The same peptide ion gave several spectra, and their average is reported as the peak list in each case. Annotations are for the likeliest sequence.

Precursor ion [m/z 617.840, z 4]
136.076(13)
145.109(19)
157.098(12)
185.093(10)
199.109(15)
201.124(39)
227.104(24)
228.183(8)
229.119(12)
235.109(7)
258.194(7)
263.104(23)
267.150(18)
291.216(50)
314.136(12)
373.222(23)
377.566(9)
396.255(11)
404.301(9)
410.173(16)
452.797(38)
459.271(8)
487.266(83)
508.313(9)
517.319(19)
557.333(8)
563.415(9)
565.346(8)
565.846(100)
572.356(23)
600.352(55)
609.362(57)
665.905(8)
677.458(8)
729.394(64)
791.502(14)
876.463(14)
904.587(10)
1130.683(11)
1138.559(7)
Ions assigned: 145.11 [tag ion] | 157.10 [int(SP-CO)] | 185.09 [int(SP)] | 199.11 [int(PE-CO)] | 201.12 [int(IS)] | 227.10 [int(PE)] | 229.12 [int(DI)] | 235.11 [int(FD-CO)] | 258.19 [b_1] | 263.10 [int(FD)] | 291.22 [y_1] | 314.14 [int(SPE)] | 373.22 [b_2] | 377.57 [y_7+++] | 396.26 [y_4++] | 410.17 [int(FFD)] | 452.80 [y_5++] | 459.27 [a_3] | 487.27 [b_3] | 508.31 [y_6-H2O++] | 517.32 [y_6++] | 557.33 [y_7-NH3++] | 563.42 [y_2] | 565.85 [y_7++] | 572.36 [a_4] | 600.35 [b_4] | 609.36 [y_8++] | 665.91 [y_9++] | 677.46 [y_3] | 729.39 [b_5] | 791.50 [y_4] | 876.46 [b_6] | 904.59 [y_5] | 1130.68 [y_7] | 1138.56 [b_8]
Possible identities: {"(itraq4)-LDNIEFFDISPELNNK(itraq4)K(itraq4)": 0.99}
Formula: C104[13C]9H178N25[15N]3O33
Intensity explained: 94%
Order not fixed by the main ion series: F7-D8

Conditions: Sample source (organism): Plasmodium falciparum. MS2 fragmentation method: HCD.